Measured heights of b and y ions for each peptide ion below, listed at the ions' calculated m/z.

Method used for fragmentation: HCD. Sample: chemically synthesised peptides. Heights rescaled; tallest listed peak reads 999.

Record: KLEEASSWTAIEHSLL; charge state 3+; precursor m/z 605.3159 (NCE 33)
{132.102, 999} y1
{242.186, 80} b2
{245.186, 220} y2
{329.674, 30} b6²⁺
{356.205, 40} y6²⁺
{371.229, 90} b3
{373.190, 30} b7²⁺
{442.248, 30} y8²⁺
{469.277, 310} y4
{500.271, 80} b4
{516.753, 60} b9²⁺
{552.272, 120} b10²⁺
{571.309, 180} b5
{598.320, 300} y5
{608.814, 40} b11²⁺
{658.341, 210} b6
{673.335, 160} b12²⁺
{711.404, 250} y6
{741.865, 160} b13²⁺
{745.373, 480} b7
{782.441, 370} y7
{785.381, 290} b14²⁺
{883.488, 240} y8
{931.452, 220} b8
{1032.500, 40} b9
{1103.537, 80} b10
{1216.621, 40} b11
{1345.663, 60} b12

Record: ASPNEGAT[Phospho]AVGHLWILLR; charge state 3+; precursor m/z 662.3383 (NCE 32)
{159.076, 268} b2
{175.119, 209} y1
{288.203, 75} y2
{401.287, 209} y3
{475.800, 224} y7²⁺
{504.311, 268} y8²⁺
{514.371, 343} y4
{553.845, 149} y9²⁺
{589.364, 298} y10²⁺
{700.450, 999} y5
{743.900, 298} y13²⁺
{808.421, 268} y14²⁺
{813.535, 581} y6
{913.969, 298} y16²⁺
{950.593, 164} y7
{1007.615, 656} y8
{1106.683, 254} y9
{1177.720, 119} y10

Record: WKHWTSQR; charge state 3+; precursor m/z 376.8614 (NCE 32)
{158.094, 80} b2²⁺
{175.119, 480} y1
{303.178, 140} y2
{315.182, 60} b2
{390.210, 669} y3
{407.701, 410} y6²⁺
{413.703, 30} b6²⁺
{452.240, 70} b3
{471.749, 60} y7²⁺
{491.257, 879} y4
{677.337, 999} y5
{814.395, 150} y6

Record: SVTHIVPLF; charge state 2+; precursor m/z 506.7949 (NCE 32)
{166.086, 719} y1
{187.108, 20} b2
{279.170, 90} y2
{319.187, 60} b6²⁺
{367.713, 170} b7²⁺
{376.223, 180} y3
{425.214, 340} b4
{538.298, 609} b5
{637.367, 999} b6
{734.420, 90} b7
{847.504, 140} b8

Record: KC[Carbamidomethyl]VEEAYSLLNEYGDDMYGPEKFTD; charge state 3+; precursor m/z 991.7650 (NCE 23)
{134.045, 50} y1
{235.092, 609} y2
{382.161, 190} y3
{388.201, 60} b3
{478.722, 50} y8²⁺
{484.213, 150} b8²⁺
{510.256, 180} y4
{517.244, 60} b4
{540.755, 140} b9²⁺
{597.297, 210} b10²⁺
{646.286, 90} b5
{654.319, 140} b11²⁺
{717.324, 220} b6
{718.840, 949} b12²⁺
{736.351, 430} y6
{769.311, 220} y13²⁺
{793.373, 999} y7
{800.372, 150} b13²⁺
{833.833, 60} y14²⁺
{880.387, 320} b7
{886.396, 60} b15²⁺
{890.854, 110} y15²⁺
{943.909, 340} b16²⁺
{956.436, 410} y8
{967.419, 310} b8
{1009.430, 170} b17²⁺
{1080.503, 529} b9
{1090.961, 90} b18²⁺
{1119.472, 100} b19²⁺
{1193.587, 410} b10
{1232.520, 90} b21²⁺
{1296.567, 80} b22²⁺
{1307.630, 80} b11
{1370.101, 330} b23²⁺
{1374.552, 230} y12
{1436.673, 120} b12
{1537.615, 90} y13

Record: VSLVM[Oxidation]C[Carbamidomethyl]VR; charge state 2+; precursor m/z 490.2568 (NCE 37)
{175.119, 366} y1
{187.108, 408} b2
{274.187, 98} y2
{291.130, 28} y4²⁺
{300.192, 84} b3
{340.665, 267} y5²⁺
{434.218, 450} y3
{581.253, 999} y4
{680.322, 915} y5
{793.406, 324} y6
{880.438, 422} y7

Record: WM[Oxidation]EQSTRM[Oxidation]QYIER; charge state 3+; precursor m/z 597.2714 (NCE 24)
{175.119, 53} y1
{334.122, 131} b2
{417.246, 26} y3
{463.165, 26} b3
{506.256, 26} y7²⁺
{556.779, 79} y8²⁺
{580.309, 53} y4
{600.296, 131} y9²⁺
{664.325, 237} y10²⁺
{708.367, 26} y5
{728.846, 999} y11²⁺
{802.364, 447} y12²⁺

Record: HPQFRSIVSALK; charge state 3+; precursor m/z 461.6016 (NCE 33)
{147.113, 729} y1
{235.119, 260} b2
{260.197, 220} y2
{331.234, 50} y3
{333.677, 20} b5²⁺
{363.178, 20} b3
{377.193, 20} b6²⁺
{418.266, 120} y4
{433.735, 90} b7²⁺
{483.269, 130} b8²⁺
{510.814, 50} y9²⁺
{517.334, 50} y5
{526.785, 480} b9²⁺
{562.304, 310} b10²⁺
{574.843, 110} y10²⁺
{618.846, 70} b11²⁺
{623.369, 999} y11²⁺
{717.451, 20} y7
{866.463, 30} b7
{965.532, 20} b8
{1020.620, 40} y9
{1052.564, 40} b9
{1123.601, 120} b10
{1148.679, 10} y10

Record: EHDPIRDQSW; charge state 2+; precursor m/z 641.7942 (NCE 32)
{205.097, 80} y1
{267.109, 400} b2
{292.129, 80} y2
{382.136, 260} b3
{432.204, 20} b7²⁺
{496.233, 30} b8²⁺
{539.749, 40} b9²⁺
{577.273, 100} y9²⁺
{691.316, 60} y5
{748.374, 10} b6
{804.400, 30} y6
{863.401, 20} b7
{901.453, 999} y7
{991.459, 30} b8
{1016.480, 360} y8
{1078.491, 30} b9

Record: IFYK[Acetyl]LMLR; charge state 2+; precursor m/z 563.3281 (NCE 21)
{175.119, 110} y1
{261.160, 529} b2
{288.203, 120} y2
{419.243, 150} y3
{424.223, 60} b3
{433.252, 539} y6²⁺
{506.786, 280} y7²⁺
{532.328, 210} y4
{594.329, 90} b4
{702.433, 230} y5
{707.413, 60} b5
{838.453, 60} b6
{865.496, 999} y6
{951.537, 50} b7
{1012.565, 160} y7

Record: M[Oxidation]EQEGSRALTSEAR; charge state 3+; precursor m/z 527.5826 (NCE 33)
{175.119, 60} y1
{246.156, 270} y2
{277.085, 100} b2
{282.143, 20} y5²⁺
{375.199, 20} y3
{405.144, 60} b3
{417.674, 30} b7²⁺
{452.254, 30} y8²⁺
{453.193, 30} b8²⁺
{462.231, 110} y4
{495.770, 60} y9²⁺
{509.735, 10} b9²⁺
{524.281, 569} y10²⁺
{534.186, 10} b4
{563.278, 220} y5
{588.802, 639} y11²⁺
{652.831, 999} y12²⁺
{676.362, 40} y6
{717.353, 380} y13²⁺
{747.400, 50} y7

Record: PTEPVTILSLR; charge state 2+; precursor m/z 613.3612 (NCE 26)
{175.119, 30} y1
{199.108, 140} b2
{328.150, 280} b3
{375.235, 50} y3
{425.203, 20} b4
{449.790, 110} y8²⁺
{488.319, 80} y4
{514.311, 40} y9²⁺
{524.271, 30} b5
{601.403, 50} y5
{702.451, 90} y6
{738.403, 20} b7
{801.519, 40} y7
{898.572, 999} y8
{1027.615, 250} y9
{1128.662, 120} y10